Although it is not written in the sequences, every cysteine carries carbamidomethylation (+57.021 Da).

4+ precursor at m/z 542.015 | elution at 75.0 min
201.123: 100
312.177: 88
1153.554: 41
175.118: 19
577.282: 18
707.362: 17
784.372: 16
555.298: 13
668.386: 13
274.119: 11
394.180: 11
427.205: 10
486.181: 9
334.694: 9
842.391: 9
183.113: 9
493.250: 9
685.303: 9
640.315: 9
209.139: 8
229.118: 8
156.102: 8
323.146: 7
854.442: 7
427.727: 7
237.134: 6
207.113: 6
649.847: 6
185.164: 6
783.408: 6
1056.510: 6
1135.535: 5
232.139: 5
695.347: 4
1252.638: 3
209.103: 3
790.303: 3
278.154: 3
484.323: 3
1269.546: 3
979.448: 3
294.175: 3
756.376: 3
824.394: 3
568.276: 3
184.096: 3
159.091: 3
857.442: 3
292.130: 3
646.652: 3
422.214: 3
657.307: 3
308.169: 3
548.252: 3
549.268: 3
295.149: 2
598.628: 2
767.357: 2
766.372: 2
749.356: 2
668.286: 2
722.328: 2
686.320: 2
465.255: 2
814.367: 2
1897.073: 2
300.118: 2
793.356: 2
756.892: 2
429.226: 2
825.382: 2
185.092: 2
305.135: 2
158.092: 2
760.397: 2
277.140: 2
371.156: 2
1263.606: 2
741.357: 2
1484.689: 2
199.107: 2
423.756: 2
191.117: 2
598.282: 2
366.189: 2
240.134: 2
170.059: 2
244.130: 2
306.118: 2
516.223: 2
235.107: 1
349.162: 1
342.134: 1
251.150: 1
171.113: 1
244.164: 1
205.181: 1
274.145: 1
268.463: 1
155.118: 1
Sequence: DLGSFANAHVPSDADIKDHR [99%]
Modifications: none; Bond coverage: 13 of 19; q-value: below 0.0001; Order not shown by the fragments: D1-L2, G3-F5, A6-A8, S12-D13
Ions assigned:
* 158.092 = y1-NH3
* 171.113 = int. LG
* 175.118 = y1
* 185.092 = int. PS
* 201.123 = a2
* 207.113 = int. SF-CO
* 209.103 = int. AH
* 209.139 = int. HV-CO
* 229.118 = b2
* 235.107 = int. SF
* 237.134 = int. HV
* 244.130 = int. KD
* 274.119 = int. GSF-H2O
* 278.154 = y4 2+
* 292.130 = int. GSF
* 295.149 = y2-NH3
* 300.118 = int. PSD
* 308.169 = int. AHV
* 312.177 = y2
* 323.146 = int. NAH
* 334.694 = y5 2+
* 371.156 = int. PSDA
* 394.180 = int. ANAH
* 422.214 = int. NAHV
* 427.205 = y3
* 427.727 = y7 2+
* 486.181 = int. PSDAD
* 549.268 = y15 3+
* 555.298 = y4
* 568.276 = y10-H2O 2+
* 577.282 = y10 2+
* 668.386 = y5
* 695.347 = y12 2+
* 766.372 = y6-NH3
* 783.408 = y6
* 854.442 = y7
* 1056.510 = y9
* 1135.535 = y10-H2O
* 1153.554 = y10
* 1252.638 = y11

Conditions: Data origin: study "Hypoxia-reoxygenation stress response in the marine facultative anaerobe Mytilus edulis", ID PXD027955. In terms of species, the sample is from Mytilus edulis. Enzyme: trypsin. Instrument of acquisition: Q Exactive.